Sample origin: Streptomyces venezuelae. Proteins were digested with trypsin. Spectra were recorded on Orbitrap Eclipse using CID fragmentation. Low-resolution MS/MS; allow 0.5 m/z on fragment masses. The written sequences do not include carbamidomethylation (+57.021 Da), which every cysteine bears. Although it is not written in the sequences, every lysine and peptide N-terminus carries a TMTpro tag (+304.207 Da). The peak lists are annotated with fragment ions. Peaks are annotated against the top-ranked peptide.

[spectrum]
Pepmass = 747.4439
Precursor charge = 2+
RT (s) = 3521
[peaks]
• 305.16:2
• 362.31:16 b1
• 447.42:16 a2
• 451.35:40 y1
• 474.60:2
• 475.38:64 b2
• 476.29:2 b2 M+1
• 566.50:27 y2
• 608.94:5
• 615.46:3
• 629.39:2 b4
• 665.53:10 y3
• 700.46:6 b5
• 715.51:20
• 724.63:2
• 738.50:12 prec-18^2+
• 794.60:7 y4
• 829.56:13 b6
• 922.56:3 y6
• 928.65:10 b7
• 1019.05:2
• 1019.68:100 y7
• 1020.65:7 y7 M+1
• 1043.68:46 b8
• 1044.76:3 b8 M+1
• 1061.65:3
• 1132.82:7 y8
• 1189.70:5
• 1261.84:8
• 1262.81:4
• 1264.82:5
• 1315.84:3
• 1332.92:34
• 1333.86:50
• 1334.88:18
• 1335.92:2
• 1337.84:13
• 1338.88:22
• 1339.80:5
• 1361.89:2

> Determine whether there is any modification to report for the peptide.
No, nothing to report.

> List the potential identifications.
GLPGAEVDK
Posterior probability: 99%

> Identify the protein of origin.
ABC transporter ATP-binding protein (DEJ46_16835, A0A5P2ASP9), residues 133 to 141; number of other genes with the same peptide: 2.

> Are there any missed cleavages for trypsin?
There are none.